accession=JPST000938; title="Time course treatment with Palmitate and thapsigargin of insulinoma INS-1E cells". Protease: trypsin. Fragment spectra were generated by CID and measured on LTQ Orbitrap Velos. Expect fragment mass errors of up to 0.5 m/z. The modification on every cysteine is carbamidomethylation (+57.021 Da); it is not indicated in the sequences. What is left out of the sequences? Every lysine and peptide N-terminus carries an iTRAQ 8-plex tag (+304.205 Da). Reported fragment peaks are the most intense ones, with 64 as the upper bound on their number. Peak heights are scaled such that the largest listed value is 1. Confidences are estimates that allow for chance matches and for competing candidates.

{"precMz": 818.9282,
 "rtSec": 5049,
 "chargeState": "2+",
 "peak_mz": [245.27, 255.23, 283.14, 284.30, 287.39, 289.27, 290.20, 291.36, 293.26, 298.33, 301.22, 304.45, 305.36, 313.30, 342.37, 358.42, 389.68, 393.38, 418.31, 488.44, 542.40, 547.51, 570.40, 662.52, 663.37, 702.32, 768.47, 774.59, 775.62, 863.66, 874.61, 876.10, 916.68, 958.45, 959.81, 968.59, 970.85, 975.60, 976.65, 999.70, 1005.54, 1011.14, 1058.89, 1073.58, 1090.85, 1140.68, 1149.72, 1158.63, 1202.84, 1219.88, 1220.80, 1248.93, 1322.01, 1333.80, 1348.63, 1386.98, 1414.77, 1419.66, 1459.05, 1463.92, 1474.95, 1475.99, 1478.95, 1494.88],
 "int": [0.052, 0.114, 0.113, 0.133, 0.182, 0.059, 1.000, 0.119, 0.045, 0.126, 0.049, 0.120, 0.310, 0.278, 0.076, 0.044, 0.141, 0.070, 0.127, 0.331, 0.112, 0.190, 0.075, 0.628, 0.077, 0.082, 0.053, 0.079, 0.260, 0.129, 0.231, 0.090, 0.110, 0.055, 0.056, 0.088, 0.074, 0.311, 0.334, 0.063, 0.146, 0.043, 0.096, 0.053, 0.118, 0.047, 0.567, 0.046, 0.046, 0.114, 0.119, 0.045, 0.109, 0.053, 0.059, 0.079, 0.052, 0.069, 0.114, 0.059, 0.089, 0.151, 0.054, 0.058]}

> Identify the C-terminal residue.
Arginine (R).

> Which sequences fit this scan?
LEDLVCDVVDR
Match confidence: very high, 99%

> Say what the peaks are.
290.20: y(2)
662.52: b(3)
1149.72: b(7)
488.44: y(4)
975.60: y(8)
775.62: b(4)
874.61: b(5)
547.51: b(2)
418.31: b(1)
1220.80: a(8)
1090.85: y(9)
1219.88: y(10)
663.37: b(3)+i
1073.58: y(9)-NH3
293.26: y(5)-H2O^2
1248.93: b(8)

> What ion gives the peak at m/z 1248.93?
m/z 1248.93 represents b(8), namely the first 8 residues (LEDLVCDV), charge 1+.